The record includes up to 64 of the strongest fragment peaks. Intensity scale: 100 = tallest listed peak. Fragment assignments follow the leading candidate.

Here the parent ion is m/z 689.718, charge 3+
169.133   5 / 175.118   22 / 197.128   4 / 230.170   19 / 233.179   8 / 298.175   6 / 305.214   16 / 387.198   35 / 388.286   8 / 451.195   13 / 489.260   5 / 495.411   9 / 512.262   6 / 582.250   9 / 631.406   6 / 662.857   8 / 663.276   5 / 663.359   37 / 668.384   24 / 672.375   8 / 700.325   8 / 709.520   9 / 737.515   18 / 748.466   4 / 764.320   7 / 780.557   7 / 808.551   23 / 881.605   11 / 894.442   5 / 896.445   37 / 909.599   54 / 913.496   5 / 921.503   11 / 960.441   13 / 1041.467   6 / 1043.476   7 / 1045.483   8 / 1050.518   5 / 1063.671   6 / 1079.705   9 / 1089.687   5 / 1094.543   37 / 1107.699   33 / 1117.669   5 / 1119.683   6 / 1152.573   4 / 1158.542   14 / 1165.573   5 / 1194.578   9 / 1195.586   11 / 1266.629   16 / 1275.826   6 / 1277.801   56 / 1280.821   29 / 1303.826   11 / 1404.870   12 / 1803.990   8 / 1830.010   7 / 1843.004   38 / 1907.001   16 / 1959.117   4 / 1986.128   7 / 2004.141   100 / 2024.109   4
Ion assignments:
m/z 175.118: y1
m/z 298.175: TPV internal
m/z 305.214: tag ion
m/z 387.198: y3-CH4SO
m/z 451.195: y3
m/z 663.276: y5
m/z 668.384: p-CH4SO(3+)
m/z 700.325: y6-CH4SO
m/z 709.520: a1
m/z 737.515: b1
m/z 764.320: y6
m/z 780.557: a2
m/z 808.551: b2
m/z 881.605: a3
m/z 896.445: y8-CH4SO
m/z 909.599: b3
m/z 960.441: y8
m/z 1043.476: y9-H2O
m/z 1079.705: a5
m/z 1089.687: b5-H2O
m/z 1094.543: y10-CH4SO
m/z 1107.699: b5
m/z 1158.542: y10
m/z 1195.586: y11-CH4SO
m/z 1266.629: y12-CH4SO
m/z 1275.826: a7
m/z 1303.826: b7
m/z 1404.870: b8
Likeliest peptide: (tmtpro)-K(tmtpro)ATPTPVTPDM(ox)ER
Probability: 99%
Modified residues: a TMTpro tag on the N-terminus, a TMTpro tag on K1 and oxidation on M11
Share of listed intensity explained: 49%
From protein: Nebulin (Neb, A0A571BF58)
Residues: 7229-7241
Protein's organism: Mus musculus
Order not shown by the fragments: P4-T5, P6-V7, P9-D10, M11-E12

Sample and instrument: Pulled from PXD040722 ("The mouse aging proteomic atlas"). Origin (species): Mus musculus. Conditions of this sample: strain: C57BL/6J; genotype: wild type; mixed in run: ages 6, 15, 24 and 30 months. Protein digestion was performed with trypsin. Acquisition instrument: Orbitrap Fusion Lumos.